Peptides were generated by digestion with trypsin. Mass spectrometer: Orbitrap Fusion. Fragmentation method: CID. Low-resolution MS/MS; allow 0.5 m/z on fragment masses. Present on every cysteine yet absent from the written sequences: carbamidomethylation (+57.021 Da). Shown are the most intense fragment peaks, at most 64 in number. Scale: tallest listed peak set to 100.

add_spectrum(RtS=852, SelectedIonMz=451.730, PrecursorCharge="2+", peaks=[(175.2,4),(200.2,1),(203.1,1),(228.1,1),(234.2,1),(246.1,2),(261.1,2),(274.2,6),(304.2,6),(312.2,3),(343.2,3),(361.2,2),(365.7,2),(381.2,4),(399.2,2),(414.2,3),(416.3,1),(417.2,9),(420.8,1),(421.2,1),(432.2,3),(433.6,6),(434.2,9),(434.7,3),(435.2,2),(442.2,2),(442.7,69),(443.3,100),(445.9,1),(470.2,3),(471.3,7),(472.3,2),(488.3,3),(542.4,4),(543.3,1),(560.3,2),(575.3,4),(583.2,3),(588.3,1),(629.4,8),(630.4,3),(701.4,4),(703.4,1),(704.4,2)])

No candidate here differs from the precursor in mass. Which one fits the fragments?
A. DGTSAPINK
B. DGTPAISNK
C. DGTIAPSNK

A fits best. Count the b and y ions that match: 8 for A, 5 for B and 4 for C.

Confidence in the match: 99%
Ions assigned: 471.3 y4 | 542.4 y5 | 629.4 y6 | 365.7 y7(2+) | 274.2 b3 | 432.2 b5 | 343.2 b4-H2O | 414.2 b5-H2O | 442.7 p-H2O(2+) | 472.3 y4 isotope | 543.3 y5 isotope | 630.4 y6 isotope